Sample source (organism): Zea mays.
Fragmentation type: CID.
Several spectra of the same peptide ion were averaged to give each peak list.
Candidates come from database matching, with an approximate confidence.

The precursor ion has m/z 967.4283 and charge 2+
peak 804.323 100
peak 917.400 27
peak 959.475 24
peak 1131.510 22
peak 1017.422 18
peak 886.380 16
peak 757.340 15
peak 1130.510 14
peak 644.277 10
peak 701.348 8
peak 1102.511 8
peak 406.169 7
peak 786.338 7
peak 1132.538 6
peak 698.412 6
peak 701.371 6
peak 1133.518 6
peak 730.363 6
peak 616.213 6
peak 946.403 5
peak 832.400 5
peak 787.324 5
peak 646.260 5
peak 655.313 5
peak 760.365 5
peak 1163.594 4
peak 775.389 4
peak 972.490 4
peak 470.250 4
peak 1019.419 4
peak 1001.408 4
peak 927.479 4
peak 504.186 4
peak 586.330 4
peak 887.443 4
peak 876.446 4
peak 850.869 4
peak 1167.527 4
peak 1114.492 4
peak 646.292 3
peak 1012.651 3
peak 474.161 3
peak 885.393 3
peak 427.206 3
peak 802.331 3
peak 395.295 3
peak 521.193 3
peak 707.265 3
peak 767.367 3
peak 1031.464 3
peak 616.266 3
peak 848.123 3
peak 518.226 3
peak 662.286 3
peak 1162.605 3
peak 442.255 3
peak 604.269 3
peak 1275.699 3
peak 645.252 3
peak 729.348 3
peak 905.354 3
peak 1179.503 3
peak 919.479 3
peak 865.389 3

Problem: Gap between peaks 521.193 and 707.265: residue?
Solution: A residue mass of 186.079, that of tryptophan (W), matches the observed gap of 186.072.

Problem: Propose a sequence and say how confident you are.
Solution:
1. AC(cam)PTDVLEMIPWDGC(cam)K(ac)	0.99

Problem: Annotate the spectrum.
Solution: 406.169 -> y3, 474.161 -> C(cam)PTD internal, 521.193 -> y4, 616.213 -> PWDGC(cam) internal, 655.313 -> PTDVLE internal, 707.265 -> y5, 729.348 -> a7, 757.340 -> b7, 804.323 -> y6, 886.380 -> b8, 917.400 -> y7, 1017.422 -> b9, 1102.511 -> a10, 1130.510 -> b10

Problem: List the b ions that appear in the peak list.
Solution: b7, b8, b9 and b10.

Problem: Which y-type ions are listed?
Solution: y3, y4, y5, y6 and y7.

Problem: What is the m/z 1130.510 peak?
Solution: Ion: b10. m/z: 1130.510. Corresponds to the first 10 residues (ACPTDVLEMI), charge 1+.